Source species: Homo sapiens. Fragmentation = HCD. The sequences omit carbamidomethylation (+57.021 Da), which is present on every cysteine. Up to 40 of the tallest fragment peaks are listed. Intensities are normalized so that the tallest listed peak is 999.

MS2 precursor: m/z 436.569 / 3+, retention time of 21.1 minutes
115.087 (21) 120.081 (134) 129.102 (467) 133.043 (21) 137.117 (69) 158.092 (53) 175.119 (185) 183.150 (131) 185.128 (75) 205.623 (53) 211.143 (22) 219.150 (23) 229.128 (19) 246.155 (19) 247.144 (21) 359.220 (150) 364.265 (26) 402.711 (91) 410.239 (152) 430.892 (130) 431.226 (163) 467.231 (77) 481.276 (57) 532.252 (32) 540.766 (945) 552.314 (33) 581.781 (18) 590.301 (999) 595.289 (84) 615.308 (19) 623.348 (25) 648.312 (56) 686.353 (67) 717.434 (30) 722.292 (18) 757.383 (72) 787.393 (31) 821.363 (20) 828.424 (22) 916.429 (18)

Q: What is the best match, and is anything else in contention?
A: {"KVFERCELAR": "99%"}

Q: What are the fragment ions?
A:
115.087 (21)[unknown] 120.081 (134)[imm F] 129.102 (467)[unknown] 133.043 (21)[imm C(cam)] 137.117 (69)[unknown] 158.092 (53)[y1-NH3] 175.119 (185)[y1] 183.150 (131)[unknown] 185.128 (75)[LA internal] 205.623 (53)[unknown] 211.143 (22)[b2-NH3] 219.150 (23)[VF-CO internal] 229.128 (19)[y2-NH3] 246.155 (19)[y2] 247.144 (21)[VF internal] 359.220 (150)[unknown] 364.265 (26)[unknown] 402.711 (91)[y6^2] 410.239 (152)[unknown] 430.892 (130)[precursor-NH3^3] 431.226 (163)[precursor-NH3^3 isotope] 467.231 (77)[y7^2] 481.276 (57)[unknown] 532.252 (32)[y8-NH3^2] 540.766 (945)[y8^2] 552.314 (33)[unknown] 581.781 (18)[y9-NH3^2] 590.301 (999)[y9^2] 595.289 (84)[unknown] 615.308 (19)[unknown] 623.348 (25)[unknown] 648.312 (56)[y5] 686.353 (67)[unknown] 717.434 (30)[unknown] 722.292 (18)[unknown] 757.383 (72)[unknown] 787.393 (31)[y6-NH3] 821.363 (20)[unknown] 828.424 (22)[unknown] 916.429 (18)[y7-NH3]

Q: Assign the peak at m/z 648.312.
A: At m/z 648.312 the ion is y5, which denotes the last 5 residues (CELAR), charge 1+.